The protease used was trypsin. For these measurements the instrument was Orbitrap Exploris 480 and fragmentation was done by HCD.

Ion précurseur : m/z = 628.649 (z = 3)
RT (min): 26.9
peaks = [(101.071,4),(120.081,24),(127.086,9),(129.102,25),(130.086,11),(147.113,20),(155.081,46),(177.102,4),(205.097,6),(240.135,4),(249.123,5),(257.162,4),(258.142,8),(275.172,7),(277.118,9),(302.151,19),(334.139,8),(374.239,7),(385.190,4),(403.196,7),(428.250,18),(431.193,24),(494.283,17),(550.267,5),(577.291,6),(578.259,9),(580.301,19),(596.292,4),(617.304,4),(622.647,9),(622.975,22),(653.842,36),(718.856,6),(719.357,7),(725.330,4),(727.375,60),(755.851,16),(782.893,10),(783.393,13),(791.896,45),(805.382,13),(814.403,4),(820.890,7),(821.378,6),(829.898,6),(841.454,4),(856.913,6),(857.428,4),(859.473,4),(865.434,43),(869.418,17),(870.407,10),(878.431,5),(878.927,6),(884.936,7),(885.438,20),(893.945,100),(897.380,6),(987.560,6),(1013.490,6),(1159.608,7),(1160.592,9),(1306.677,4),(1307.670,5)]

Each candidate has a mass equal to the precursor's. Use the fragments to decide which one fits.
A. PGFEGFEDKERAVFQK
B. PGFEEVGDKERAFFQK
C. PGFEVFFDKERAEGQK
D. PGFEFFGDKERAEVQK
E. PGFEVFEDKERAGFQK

D

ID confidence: 99%
Peak labels: {"y1": 147.113, "y2": 275.172, "y3": 374.239, "y7": 859.473, "y8": 987.560, "y8++": 494.283, "y10": 1159.608, "y10++": 580.301, "y11": 1306.677, "y11++": 653.842, "y12++": 727.375, "y13++": 791.896, "y14++": 865.434, "y14+++": 577.291, "y15++": 893.945, "b2": 155.081, "b3": 302.151, "b4": 431.193, "b5": 578.259, "b6": 725.330, "b8": 897.380, "b13++": 755.851, "b14++": 805.382, "b15++": 869.418, "y1-H2O": 129.102, "y1-NH3": 130.086, "y2-H2O": 257.162, "y2-NH3": 258.142, "y7-H2O": 841.454, "y12-NH3++": 718.856, "y13-H2O++": 782.893, "y13-NH3++": 783.393, "y14-NH3++": 856.913, "y15-H2O++": 884.936, "y15-NH3++": 885.438, "a2": 127.086, "a4": 403.196, "a5": 550.267, "precursor-H2O+++": 622.647, "precursor-NH3+++": 622.975, "int GF-CO": 177.102, "int GF": 205.097, "int FE-CO": 249.123, "int FE": 277.118, "int GFE": 334.139, "Q immonium": 101.071, "F immonium": 120.081, "y12-NH3++ M+1": 719.357, "y11 M+1": 1307.670}